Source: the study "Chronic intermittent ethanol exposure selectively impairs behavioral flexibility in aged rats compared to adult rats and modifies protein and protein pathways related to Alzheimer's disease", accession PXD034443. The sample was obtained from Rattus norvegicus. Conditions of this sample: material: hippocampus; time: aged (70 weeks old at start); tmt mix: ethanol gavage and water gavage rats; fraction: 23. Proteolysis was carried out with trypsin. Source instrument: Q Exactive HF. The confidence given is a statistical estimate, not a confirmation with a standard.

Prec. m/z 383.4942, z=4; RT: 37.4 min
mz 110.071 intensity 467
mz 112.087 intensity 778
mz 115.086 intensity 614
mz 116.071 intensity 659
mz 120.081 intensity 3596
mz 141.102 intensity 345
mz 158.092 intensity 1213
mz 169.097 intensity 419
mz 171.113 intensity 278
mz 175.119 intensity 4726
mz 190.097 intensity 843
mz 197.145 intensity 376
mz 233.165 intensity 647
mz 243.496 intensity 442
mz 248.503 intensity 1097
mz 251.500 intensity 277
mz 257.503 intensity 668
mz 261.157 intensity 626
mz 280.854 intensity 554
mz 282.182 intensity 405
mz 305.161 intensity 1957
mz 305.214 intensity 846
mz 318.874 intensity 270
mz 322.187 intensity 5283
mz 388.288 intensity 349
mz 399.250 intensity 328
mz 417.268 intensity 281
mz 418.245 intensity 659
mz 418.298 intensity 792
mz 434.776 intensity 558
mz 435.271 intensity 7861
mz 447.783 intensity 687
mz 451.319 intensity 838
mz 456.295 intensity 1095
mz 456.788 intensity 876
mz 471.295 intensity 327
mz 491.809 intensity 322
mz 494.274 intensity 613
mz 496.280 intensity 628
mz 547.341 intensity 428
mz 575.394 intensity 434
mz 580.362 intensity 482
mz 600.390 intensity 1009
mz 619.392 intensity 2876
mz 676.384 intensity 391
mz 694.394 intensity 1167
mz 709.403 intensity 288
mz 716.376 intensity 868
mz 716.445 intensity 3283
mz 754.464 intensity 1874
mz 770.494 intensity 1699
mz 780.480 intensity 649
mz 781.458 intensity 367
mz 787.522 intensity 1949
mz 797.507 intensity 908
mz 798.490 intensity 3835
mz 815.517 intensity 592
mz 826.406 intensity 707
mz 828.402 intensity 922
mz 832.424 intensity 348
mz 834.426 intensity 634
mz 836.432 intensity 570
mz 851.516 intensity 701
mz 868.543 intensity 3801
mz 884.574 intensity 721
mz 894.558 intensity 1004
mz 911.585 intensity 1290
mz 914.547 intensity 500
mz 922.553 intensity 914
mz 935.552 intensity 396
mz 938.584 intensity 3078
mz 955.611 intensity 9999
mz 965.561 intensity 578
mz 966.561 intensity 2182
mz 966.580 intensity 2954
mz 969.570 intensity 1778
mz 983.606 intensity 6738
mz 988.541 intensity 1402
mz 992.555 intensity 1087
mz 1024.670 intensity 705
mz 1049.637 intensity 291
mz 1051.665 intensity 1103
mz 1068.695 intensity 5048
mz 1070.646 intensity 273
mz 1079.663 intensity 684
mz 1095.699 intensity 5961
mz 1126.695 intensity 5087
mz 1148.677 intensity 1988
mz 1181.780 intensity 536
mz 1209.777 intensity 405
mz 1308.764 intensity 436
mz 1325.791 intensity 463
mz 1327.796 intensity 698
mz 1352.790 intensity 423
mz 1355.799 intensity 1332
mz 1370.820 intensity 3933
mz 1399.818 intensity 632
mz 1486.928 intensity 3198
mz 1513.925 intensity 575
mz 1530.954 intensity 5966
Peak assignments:
y1 +R	175.12
y2 +F	322.19
y3 +L	435.27
y5 +AL	619.39
y6 +P	716.45
y8 +PT	914.55
y9 +R	1070.65
b4	815.52
b5++ +P	456.79
b6 +A	983.61
b8 +LL	1209.78
y1-NH3	158.09
y2-NH3	305.16
y3-NH3	418.25
b2-NH3	600.39
b4-H2O	797.51
b4-NH3	798.49
b5-H2O	894.56
b5-H2O++	447.78
b6-NH3	966.58
b7-NH3	1079.66
a4	787.52
a6	955.61
a8	1181.78
precursor	1530.95
int(PAL)	282.18
imm R-NH3	112.09
imm F	120.08
intact tag	305.21
Putative peptide: [TMTpro]-RRPTPALLFR
Reliability: high, 99%
Modified residues: a TMTpro tag on the N-terminus
Error: -0.1 ppm
Share of listed intensity explained: 49%
Bond coverage: 8 of 9
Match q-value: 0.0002
Species: Rattus norvegicus
Neutral mass: 1529.948 Da
Residues whose order the peaks leave open: P3-T4